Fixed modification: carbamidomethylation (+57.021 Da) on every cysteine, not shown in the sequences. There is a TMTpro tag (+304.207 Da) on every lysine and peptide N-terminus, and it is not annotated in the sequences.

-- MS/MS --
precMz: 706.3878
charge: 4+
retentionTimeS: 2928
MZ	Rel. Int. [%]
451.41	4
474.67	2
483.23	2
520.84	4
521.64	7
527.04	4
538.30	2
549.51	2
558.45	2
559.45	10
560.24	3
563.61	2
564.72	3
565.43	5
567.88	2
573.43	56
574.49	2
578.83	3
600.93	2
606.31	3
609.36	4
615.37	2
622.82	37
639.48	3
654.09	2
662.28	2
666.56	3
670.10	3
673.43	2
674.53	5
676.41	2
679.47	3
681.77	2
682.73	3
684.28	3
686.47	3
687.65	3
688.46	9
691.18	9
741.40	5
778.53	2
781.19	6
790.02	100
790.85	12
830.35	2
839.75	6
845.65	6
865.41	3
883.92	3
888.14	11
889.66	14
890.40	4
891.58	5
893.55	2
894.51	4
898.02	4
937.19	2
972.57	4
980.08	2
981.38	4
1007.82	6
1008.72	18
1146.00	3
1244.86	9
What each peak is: y1 451.41 | b6 2+ 573.43 | y6 2+ or b7 2+ 622.82 | y7 2+ 691.18 | y9 2+ 790.02 | y10 2+ 839.75 | b4 845.65 | y2 883.92 | b5 1008.72 | b7 1244.86
Assignment: YTEFYHVPTHSDASKK, 0.99
Molecular formula: C111[13C]21H199N25[15N]6O36 | Calculated monoisotopic mass: 2821.5221 Da | Precursor mass error: +0.0 ppm | Matched intensity: 55% | Backbone bonds with an ion: 7 of 15 | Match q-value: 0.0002 | Neutral mass: 2821.522 Da | Stretches of unproven order: Y1-F4, P8-T9, H10-S14

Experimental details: In terms of species, the sample is from Homo sapiens. Conditions of this sample: strain: HEK293T; material: cell lysate, soluble fraction after heating; treatment: thermal gradient 42-62 °C (PISA). Proteolysis: trypsin. How were the spectra acquired? On Orbitrap Eclipse, using CID. Fragment tolerance: 0.5 m/z.